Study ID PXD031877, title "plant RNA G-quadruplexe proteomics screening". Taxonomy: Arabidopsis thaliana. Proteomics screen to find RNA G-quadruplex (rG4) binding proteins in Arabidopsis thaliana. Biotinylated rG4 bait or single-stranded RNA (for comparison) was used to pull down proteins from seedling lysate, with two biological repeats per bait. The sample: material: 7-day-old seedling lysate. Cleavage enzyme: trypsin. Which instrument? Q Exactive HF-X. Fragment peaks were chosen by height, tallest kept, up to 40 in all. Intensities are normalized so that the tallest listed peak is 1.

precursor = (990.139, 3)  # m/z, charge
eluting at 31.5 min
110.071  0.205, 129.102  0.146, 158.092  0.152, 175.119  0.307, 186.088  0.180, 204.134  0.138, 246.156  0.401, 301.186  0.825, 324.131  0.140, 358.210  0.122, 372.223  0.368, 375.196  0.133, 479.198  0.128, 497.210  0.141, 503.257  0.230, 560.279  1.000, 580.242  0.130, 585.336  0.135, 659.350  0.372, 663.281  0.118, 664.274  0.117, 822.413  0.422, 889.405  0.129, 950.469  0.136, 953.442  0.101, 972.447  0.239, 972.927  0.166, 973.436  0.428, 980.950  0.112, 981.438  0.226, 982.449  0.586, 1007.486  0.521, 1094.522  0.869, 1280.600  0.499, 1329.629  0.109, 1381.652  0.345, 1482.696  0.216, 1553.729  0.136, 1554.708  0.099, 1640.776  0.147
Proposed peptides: unknown
Neutral mass: 2967.395 Da